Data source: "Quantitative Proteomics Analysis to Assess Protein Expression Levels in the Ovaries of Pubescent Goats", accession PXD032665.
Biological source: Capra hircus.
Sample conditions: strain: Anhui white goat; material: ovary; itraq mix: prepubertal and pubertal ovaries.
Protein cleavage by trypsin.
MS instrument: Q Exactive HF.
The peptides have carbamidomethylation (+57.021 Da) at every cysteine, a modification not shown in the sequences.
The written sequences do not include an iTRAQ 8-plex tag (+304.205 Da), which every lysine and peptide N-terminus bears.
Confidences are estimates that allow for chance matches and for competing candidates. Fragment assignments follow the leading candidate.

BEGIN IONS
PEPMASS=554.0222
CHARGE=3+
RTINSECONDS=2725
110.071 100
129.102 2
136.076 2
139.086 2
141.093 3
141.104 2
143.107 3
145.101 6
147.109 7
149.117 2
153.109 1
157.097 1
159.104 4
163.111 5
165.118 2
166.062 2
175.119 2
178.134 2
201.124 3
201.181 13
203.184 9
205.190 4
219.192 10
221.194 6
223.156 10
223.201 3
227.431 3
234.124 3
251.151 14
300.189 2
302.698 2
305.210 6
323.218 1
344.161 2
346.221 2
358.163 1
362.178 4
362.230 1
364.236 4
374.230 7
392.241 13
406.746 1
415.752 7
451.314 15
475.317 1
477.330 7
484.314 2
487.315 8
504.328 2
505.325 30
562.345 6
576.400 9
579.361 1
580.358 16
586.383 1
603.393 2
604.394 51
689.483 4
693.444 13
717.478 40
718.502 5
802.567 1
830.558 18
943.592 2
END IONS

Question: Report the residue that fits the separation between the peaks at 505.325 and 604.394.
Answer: The two peaks differ by 99.069; this matches valine (V), residue mass 99.068.

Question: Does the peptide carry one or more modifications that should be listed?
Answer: No modification to report.

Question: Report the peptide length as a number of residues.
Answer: 9 residues in total.

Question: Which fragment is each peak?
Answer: y1 +K = 451.314; y2 +E = 580.358; y3 +L = 693.444; y4++ +H = 415.752; y5 +L = 943.592; b1 +S = 392.241; b2 +L = 505.325; b3 +V = 604.394; b4 +L = 717.478; b5 +L = 830.558; b6++ +H = 484.314; y2-H2O = 562.345; y4-H2O++ = 406.746; b2-H2O = 487.315; b3-H2O = 586.383; b6-H2O++ = 475.317; a2 = 477.330; a3 = 576.400; a4 = 689.483; a5 = 802.567; int. LH-CO = 223.156; int. LH = 251.151; Imm-H = 110.071; whole tag = 305.210

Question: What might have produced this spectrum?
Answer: SLVLLHLEK 99%

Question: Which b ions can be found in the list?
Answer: b1, b2, b3, b4, b5 and b6.

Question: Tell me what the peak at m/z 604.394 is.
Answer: Peak m/z 604.394 -> b3: the first 3 residues (SLV), charge 1+.